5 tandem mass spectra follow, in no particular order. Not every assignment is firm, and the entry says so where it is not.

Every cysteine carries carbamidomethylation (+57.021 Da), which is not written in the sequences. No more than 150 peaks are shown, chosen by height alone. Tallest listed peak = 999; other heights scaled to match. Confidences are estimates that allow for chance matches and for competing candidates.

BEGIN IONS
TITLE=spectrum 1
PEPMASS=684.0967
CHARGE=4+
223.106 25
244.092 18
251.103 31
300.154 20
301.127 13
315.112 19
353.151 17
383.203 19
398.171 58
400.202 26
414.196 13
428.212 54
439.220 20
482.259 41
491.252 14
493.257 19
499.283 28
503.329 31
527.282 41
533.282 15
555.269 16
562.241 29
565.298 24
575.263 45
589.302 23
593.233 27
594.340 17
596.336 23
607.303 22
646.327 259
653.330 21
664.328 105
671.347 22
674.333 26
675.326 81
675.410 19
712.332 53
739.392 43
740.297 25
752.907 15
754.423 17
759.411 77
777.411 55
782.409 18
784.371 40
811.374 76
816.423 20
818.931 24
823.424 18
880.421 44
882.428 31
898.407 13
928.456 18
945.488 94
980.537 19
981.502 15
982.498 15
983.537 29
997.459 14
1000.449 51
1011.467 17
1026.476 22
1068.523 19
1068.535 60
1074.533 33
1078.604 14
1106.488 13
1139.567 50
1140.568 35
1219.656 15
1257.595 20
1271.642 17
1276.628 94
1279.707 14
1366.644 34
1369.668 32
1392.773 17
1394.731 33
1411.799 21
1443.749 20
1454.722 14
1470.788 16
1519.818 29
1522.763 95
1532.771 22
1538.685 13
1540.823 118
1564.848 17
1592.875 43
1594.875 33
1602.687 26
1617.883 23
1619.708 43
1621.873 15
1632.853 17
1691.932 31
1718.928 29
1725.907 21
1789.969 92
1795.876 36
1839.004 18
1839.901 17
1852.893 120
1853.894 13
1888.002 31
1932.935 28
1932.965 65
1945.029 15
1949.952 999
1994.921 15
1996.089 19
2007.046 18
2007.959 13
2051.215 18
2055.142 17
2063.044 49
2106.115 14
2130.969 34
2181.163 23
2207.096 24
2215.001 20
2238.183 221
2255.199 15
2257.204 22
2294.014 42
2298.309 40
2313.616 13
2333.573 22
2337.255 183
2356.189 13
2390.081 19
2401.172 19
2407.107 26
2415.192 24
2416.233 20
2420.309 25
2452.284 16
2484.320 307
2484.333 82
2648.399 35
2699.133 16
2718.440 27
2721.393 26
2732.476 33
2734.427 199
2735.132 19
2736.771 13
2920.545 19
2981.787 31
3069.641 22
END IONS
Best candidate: ALDQVSGIPGCIFVHASGFIGGHHTR (0.99)
Formula: C121H185N37O34S; Calculated monoisotopic mass: 2732.3605 Da; Order not shown by the fragments: A1-D3, S6-G7, C11-I12, F13-V14, G18-F19, G22-R26
Matched peaks:
b(3) 300.154
int PGC 315.112
b(4) 428.212
y(9)^2 491.252
b(5) 527.282
int PGCIF 575.263
y(5)-H2O 589.302
y(5) 607.303
y(6)-H2O 646.327
b(7)-H2O 653.330
y(6) 664.328
b(7) 671.347
int PGCIFV 674.333
y(7)-H2O 759.411
y(7) 777.411
y(9) 981.502
y(9) isotope 982.498
y(10) 1068.535
y(11) 1139.567
y(11) isotope 1140.568
y(12) 1276.628
y(14) 1522.763
y(16) 1795.876
y(17) 1852.893
y(17) isotope 1853.894
y(18)-NH3 1932.935
y(18) 1949.952
y(19) 2063.044
y(21) 2207.096
y(23)-H2O 2416.233

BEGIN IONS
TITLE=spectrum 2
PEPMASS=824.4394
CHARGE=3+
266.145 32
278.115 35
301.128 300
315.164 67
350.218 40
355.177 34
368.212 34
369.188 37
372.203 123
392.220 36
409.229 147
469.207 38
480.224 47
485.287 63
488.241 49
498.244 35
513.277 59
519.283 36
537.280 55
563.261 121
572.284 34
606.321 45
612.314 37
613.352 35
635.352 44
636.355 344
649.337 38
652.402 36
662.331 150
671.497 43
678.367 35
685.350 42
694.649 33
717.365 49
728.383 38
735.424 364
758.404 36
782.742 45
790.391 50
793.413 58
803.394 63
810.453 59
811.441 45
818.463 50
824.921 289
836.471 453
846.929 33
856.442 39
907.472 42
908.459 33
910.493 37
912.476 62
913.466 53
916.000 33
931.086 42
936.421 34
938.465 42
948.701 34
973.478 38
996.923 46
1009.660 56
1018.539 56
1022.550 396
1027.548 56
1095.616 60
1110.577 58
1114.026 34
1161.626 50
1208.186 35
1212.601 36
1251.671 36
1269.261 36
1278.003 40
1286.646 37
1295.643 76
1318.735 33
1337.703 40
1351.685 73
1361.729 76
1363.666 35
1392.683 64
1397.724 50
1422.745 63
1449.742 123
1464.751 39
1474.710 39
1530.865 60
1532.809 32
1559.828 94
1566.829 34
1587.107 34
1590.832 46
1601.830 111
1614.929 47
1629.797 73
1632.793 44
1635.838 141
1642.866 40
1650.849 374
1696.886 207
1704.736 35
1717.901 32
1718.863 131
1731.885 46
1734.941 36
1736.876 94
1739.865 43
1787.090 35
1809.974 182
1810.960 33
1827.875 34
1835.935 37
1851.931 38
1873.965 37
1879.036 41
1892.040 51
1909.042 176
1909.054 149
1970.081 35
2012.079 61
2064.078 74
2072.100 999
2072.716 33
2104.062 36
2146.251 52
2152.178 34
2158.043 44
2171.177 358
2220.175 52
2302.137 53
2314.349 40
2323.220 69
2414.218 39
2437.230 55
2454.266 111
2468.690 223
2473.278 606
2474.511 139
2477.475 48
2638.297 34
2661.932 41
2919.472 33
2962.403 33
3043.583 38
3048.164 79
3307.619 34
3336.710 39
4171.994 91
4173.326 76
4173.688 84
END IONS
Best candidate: GGWVYVLHPTPELWTVNLPHR (0.99)
Formula: C118H171N31O28; Calculated monoisotopic mass: 2470.2910 Da; Order not shown by the fragments: G1-W3, P9-T10, P11-L13, N17-L18, P19-R21
Matched peaks:
b(3) 301.128
int TVN 315.164
int VLH 350.218
y(6)^2 368.212
y(3) 409.229
int YVLH 513.277
b(5) 563.261
y(5) 636.355
b(6) 662.331
y(6) 735.424
y(7)-H2O 818.463
y(7) 836.471
b(8) 912.476
y(8) 1022.550
y(17)-H2O^2 1027.548
b(10) 1110.577
y(11) 1361.729
b(13) 1449.742
y(13) 1559.828
b(14) 1635.838
y(14) 1696.886
b(15)-H2O 1718.863
b(15) 1736.876
y(15) 1809.974
b(16) 1835.935
y(16) 1909.042
y(17) 2072.100
y(18) 2171.177

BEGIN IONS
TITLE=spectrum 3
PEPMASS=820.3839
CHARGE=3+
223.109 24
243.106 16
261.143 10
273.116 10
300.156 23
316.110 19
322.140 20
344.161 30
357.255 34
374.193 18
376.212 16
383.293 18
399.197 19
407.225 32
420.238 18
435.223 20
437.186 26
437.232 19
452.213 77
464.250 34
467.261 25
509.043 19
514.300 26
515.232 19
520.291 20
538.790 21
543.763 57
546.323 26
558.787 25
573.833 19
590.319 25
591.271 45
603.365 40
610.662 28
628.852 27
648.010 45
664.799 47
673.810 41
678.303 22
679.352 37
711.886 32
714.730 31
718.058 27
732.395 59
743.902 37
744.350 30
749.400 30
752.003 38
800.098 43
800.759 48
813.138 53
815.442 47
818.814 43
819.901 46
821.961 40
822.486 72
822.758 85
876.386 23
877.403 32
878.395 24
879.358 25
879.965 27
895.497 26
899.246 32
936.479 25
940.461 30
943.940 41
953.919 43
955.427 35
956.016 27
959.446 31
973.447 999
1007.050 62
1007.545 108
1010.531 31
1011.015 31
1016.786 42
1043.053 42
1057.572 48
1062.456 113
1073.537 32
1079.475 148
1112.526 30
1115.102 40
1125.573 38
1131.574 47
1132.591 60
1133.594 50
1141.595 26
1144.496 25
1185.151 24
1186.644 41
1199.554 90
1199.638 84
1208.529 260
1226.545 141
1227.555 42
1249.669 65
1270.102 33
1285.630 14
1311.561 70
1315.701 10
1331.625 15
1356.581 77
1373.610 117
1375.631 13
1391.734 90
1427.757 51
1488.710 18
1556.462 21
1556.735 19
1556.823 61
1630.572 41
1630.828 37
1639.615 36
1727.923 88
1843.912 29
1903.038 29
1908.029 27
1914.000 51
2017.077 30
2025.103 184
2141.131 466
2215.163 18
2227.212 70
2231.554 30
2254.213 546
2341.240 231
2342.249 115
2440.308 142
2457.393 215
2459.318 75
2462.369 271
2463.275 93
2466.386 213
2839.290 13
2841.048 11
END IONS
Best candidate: M(+15.99)FHFWVNTFFIPGPEETSEK (0.60)
Matched peaks:
y(10)^2 543.763
b(10)-H2O^2 678.303
y(8) 876.386
y(9)-H2O 955.427
y(9) 973.447
b(8)-NH3 1062.456
b(8) 1079.475
b(9)-H2O 1208.529
b(9) 1226.545
b(9) isotope 1227.555
b(10)-NH3 1356.581
b(10) 1373.610

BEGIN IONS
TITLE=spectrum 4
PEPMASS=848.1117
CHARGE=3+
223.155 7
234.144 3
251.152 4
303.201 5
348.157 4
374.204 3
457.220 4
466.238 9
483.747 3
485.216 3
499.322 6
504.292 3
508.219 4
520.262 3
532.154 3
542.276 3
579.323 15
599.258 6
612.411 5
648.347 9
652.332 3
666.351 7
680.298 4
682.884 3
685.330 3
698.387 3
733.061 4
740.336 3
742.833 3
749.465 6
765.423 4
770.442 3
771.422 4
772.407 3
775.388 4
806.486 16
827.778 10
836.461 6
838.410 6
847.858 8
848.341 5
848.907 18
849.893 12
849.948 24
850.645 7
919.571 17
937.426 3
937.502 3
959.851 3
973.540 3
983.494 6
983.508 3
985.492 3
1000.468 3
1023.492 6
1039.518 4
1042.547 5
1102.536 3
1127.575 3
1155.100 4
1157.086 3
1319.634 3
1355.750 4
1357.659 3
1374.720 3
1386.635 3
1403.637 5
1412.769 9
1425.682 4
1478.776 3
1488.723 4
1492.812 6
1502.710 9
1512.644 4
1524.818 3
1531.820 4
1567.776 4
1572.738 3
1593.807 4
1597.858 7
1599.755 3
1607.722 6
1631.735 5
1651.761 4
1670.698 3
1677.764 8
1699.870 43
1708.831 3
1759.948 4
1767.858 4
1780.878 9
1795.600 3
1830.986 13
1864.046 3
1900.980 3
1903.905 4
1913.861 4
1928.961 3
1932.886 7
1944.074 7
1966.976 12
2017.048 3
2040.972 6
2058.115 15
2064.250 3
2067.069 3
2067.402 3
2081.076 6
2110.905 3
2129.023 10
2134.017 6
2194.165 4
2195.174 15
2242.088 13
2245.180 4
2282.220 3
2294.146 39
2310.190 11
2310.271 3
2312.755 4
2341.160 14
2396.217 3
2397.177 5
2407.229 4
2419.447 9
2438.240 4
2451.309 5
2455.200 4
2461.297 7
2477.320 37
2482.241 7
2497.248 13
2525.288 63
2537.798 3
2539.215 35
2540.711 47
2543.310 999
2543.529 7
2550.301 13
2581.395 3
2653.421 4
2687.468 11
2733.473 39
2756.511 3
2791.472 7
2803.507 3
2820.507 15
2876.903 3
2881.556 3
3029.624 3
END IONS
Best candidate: M(+15.99)SLHNLATVFGPTLLRPSEVESK (0.60)
Matched peaks:
y(2) 234.144
b(3) 348.157
a(4) 457.220
y(8)^2 466.238
b(9)-NH3^2 483.747
b(4) 485.216
y(10)^2 579.323
b(5) 599.258
b(6)-CH4SO 648.347
y(13)-NH3^2 698.387
y(14)-H2O^2 771.422
y(7) 775.388
b(9) 983.494
b(21)^2 1155.100
y(12) 1355.750
y(13) 1412.769
y(16) 1759.948
y(17) 1830.986
y(18) 1944.074
y(19) 2058.115
b(19) 2081.076
y(20) 2195.174
b(22) 2396.217

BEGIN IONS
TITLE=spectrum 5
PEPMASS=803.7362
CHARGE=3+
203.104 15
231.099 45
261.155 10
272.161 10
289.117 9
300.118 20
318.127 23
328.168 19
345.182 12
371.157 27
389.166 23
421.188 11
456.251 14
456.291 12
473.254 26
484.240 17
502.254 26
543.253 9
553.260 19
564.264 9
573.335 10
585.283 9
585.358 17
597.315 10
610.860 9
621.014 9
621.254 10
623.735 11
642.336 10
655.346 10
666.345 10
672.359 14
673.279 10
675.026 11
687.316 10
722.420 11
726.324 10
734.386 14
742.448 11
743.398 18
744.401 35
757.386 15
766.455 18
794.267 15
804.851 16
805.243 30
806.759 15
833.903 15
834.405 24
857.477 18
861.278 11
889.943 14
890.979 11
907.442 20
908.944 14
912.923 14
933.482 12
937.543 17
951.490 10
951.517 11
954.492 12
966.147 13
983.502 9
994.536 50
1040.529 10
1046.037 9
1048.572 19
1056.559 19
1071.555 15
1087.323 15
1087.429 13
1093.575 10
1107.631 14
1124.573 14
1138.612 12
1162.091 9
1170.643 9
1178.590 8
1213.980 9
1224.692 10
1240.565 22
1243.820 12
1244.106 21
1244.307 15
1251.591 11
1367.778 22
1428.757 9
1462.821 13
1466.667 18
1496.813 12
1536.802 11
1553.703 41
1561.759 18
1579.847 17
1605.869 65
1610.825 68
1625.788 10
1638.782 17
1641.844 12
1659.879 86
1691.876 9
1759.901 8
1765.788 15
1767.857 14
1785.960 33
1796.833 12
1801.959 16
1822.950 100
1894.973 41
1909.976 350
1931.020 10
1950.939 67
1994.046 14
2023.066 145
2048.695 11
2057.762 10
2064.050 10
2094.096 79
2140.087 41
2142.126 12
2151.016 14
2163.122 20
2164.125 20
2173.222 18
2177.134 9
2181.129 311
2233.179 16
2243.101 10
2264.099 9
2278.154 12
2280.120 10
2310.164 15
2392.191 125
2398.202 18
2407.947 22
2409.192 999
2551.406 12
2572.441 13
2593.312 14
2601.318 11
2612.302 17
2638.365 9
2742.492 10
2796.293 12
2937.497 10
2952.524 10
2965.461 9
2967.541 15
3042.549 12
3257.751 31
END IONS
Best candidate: MTLLHFLAELCENDHPEVLK (0.90)
Formula: C107H169N27O32S2; Calculated monoisotopic mass: 2408.1868 Da; Order not shown by the fragments: T2-L4, L7-E9, C11-E12, N13-D14, P16-K20
Matched peaks:
b(3)-H2O 328.168
y(5) 585.358
y(6) 722.420
b(6) 743.398
y(14)^2 833.903
y(14)^2 isotope 834.405
y(15)^2 907.442
b(15)^2 912.923
y(8)-H2O 933.482
y(8) 951.490
b(9) 1056.559
y(10) 1240.565
y(15)-NH3 1796.833
y(16) 1950.939
y(19) 2278.154
parent 2409.192

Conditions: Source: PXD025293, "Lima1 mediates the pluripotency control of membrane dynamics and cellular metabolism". Sample source (organism): Mus musculus. Proximity-biotinylated lysates (1 mg) digested with LysC/trypsin; biotinylated peptides enriched with anti-biotin antibody beads; C18 Stage tips; nanoElute C18 90 min gradient; timsTOF Pro positive mode PASEF. Peptides were generated by digestion with trypsin. Spectrometer: timsTOF Pro. Charge deconvolution was applied to those fragments whose charge was readable.